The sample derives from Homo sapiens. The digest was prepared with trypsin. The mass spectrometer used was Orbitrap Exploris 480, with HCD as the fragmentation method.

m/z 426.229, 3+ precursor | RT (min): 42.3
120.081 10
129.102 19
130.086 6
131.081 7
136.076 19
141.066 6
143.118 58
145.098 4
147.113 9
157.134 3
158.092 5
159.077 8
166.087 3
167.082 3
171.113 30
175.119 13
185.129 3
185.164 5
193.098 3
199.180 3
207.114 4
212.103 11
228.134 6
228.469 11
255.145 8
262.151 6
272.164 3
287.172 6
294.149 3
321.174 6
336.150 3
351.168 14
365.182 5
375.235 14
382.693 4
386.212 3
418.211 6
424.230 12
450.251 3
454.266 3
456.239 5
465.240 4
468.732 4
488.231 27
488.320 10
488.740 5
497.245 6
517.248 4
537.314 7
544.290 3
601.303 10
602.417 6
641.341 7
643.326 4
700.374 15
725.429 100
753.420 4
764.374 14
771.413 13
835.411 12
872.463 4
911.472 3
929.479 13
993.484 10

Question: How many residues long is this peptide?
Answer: Peptide length = 12 residues.

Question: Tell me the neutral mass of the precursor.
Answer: 1275.665 Da. Working: subtract the proton mass 1.00728 from the m/z, then multiply by 3.

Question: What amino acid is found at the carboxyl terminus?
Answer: Lysine (K).

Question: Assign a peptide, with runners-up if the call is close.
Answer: LGLGTAYIHGM[Oxidation]K, probability 99%

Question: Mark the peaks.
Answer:
a2+: 143.12
b2+: 171.11
y4+: 488.23
imm. Y: 136.08
y1-H2O+: 129.10
y6-CH4SO+: 700.37
y6+: 764.37
y3+: 351.17
y9-CH4SO+: 929.48
y7-CH4SO+: 771.41
y4-CH4SO+: 424.23
y7+: 835.41
y9+: 993.48
y5+: 601.30
y1+: 147.11
y5-CH4SO+: 537.31
y1-NH3+: 130.09
y9++: 497.25
int GLG: 228.13
y7++: 418.21
y3-CH4SO+: 287.17
y8-CH4SO+: 872.46
y8++: 468.73
y6++: 382.69
y7-CH4SO++: 386.21
y2+: 294.15

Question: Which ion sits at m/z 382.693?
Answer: You are looking at y6++ at m/z 382.693, which corresponds to the last 6 residues (YIHGMK), charge 2+.

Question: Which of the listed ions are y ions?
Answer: y1, y2, y3, y4, y5, y6, y7, y8 and y9.

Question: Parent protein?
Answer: Dolichol-phosphate mannosyltransferase subunit 1 (DPM1, O60762), residues 96 to 107.

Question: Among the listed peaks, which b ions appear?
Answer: b2.